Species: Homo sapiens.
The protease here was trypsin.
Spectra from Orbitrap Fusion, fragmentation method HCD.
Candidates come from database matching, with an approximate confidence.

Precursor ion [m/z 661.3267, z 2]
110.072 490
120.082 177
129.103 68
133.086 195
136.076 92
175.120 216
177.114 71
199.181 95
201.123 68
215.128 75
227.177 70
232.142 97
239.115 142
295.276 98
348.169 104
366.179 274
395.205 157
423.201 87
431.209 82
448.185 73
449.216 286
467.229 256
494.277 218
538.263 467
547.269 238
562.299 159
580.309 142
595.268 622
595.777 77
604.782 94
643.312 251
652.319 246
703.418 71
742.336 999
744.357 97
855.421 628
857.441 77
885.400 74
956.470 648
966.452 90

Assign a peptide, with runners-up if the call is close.
LDHTQQNFYR (strong, 90%)

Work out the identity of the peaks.
175.120	y1
855.421	y6
956.470	y7
547.269	y8^2+
604.782	y9^2+
366.179	b3
467.229	b4
538.263	y8-H2O^2+
595.777	y9-H2O^2+
348.169	b3-H2O
449.216	b4-H2O
966.452	b8-H2O
201.123	a2
652.319	p-H2O^2+
239.115	internal-HT
110.072	Imm-H
120.082	Imm-F
136.076	Imm-Y